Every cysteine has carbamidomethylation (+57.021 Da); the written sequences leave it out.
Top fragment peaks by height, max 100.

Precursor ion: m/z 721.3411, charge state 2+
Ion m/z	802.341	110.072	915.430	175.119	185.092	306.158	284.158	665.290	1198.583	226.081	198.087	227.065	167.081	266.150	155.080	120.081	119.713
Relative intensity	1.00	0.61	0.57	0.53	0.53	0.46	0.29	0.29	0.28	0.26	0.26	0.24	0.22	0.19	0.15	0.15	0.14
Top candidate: QDPSVLHTEEMR
Probability correct: 99%
Monoisotopic mass: 1440.6667 Da; Precursor mass error: +0.6 ppm; Explained intensity: 89%; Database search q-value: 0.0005; Neutral mass: 1440.668 Da
Peak assignments: 175.119 is y1 | 306.158 is y2 | 665.290 is y5 | 802.341 is y6 | 915.430 is y7 | 1198.583 is y10 | 226.081 is b2-H2O | 227.065 is b2-NH3 | 167.081 is internal PS-H2O | 185.092 is internal PS | 266.150 is internal PSV-H2O | 284.158 is internal PSV | 110.072 is Imm-H

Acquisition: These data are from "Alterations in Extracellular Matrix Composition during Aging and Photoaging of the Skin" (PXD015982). Sample organism: Homo sapiens. Sample details: material: skin, hip; extract: cellular fraction (NaCl/CHAPS). The sample was digested using trypsin. Mass spectrometer: LTQ Orbitrap Velos.